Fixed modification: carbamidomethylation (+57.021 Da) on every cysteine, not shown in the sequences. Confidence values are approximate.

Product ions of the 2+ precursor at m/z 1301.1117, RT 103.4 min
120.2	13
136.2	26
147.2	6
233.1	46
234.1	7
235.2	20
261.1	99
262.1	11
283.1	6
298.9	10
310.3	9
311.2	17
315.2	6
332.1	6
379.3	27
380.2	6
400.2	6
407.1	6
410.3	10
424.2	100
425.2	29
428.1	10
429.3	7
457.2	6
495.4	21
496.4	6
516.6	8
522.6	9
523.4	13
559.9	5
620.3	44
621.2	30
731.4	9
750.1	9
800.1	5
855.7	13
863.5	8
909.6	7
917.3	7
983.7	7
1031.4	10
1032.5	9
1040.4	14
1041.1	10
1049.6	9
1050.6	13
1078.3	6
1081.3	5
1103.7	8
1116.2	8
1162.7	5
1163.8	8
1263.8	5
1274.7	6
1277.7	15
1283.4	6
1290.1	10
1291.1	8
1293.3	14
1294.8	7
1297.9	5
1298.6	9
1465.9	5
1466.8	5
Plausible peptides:
1. LFYVPSNEWGMDLWNEPVNYK [low]
2. LFYVPSNEWGMDIWNEPVNYK [low]
Neutral mass: 2600.209 Da
Peak identities for the leading candidate:
- 147.2: y1
- 310.3: y2
- 863.5: y7
- 1049.6: y8
- 1162.7: y9
- 1277.7: y10
- 261.1: b2
- 731.4: y6-H2O
- 233.1: a2
- 495.4: a4
- 424.2: y3 or b3
- 523.4: y4 or b4
- 620.3: y5 or b5
- 120.2: Imm-F
- 136.2: Imm-Y

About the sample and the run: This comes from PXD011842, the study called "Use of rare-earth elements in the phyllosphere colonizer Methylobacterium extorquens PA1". The sample was sourced from Methylorubrum extorquens PA1. Conditions of this sample: strain: PA1; material: bacterial cells; setting: in planta (Arabidopsis thaliana phyllosphere). Proteolytic enzyme: trypsin. Acquisition details: instrument Orbitrap Fusion, fragmentation HCD. Fragments were measured at unit resolution, so match them within 0.5 m/z.